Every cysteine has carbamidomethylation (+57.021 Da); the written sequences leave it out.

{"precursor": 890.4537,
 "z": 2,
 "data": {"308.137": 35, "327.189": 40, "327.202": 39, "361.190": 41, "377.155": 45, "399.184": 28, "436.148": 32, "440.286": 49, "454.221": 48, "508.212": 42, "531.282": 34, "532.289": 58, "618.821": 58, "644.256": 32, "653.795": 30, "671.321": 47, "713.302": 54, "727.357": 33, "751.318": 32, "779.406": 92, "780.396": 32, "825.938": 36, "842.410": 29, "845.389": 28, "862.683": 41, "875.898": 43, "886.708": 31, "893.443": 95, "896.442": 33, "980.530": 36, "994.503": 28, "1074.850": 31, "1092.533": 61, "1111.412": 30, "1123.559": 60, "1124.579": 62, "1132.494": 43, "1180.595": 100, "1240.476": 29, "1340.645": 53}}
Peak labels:
* 361.19 = y3
* 531.28 = y5
* 779.41 = y7
* 1123.56 = y11
* 1180.60 = y12
* 1340.65 = y13
* 727.36 = y14^2+
* 327.20 = b3
* 440.29 = b4
Putative peptide: NVILCGGSSLFTGLEGR 0.90
Molecular formula: C76H126N22O25S; Precursor error: -3.2 ppm; Intensity explained: 28%; Bond coverage: 7 of 16; Neutral mass: 1778.893 Da

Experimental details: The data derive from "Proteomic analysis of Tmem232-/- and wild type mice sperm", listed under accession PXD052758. organism=Mus musculus. Conditions of this sample: material: sperm from caudal epididymis; time: 8 weeks old; multiplexed genotypes: Tmem232 knockout and wild type. The digestion used trypsin. MS instrument: timsTOF Pro. Fragment m/z values are singly charged equivalents where a charge could be assigned, and as recorded otherwise.